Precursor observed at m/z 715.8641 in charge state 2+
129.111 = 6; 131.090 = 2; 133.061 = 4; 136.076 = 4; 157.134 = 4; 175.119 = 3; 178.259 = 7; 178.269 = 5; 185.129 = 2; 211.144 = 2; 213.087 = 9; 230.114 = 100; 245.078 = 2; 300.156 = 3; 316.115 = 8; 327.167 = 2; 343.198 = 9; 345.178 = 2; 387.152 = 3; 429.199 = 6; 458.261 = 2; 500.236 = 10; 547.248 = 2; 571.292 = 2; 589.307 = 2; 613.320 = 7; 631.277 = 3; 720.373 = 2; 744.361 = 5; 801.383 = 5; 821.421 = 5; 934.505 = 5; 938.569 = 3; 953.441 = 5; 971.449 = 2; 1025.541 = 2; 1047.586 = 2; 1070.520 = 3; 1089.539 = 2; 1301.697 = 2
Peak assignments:
- y1+ +N, 133.061
- y2+ +P, 230.114
- y3+ +L, 343.198
- b2+ +AI, 185.129
- b3+ +D, 300.156
- b4+ +E, 429.199
- b5+ +A, 500.236
- b6+ +L, 613.320
- b7+ +M, 744.361
- b8+ +G, 801.383
- y2-NH3+, 213.087
- b10-H2O+, 971.449
- b11-H2O+, 1070.520
- a2+, 157.134
- internal-LP, 211.144
- internal-DE, 245.078
- internal-DEA, 316.115
- internal-GSTV, 345.178
Rank 1: AIDEALMGSTVLPN 99%
Formula: C61H103N15O22S
Calculated mass: 1429.7123 Da
Matched intensity: 72%
Cleavages seen: 10 of 13
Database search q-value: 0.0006
Order taken from the database: A1-I2, S9-V11

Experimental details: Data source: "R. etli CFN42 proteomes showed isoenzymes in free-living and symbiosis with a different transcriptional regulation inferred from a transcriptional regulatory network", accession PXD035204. Taxon: Rhizobium etli CFN 42. Protease: trypsin. For these measurements the instrument was LTQ and fragmentation was done by HCD.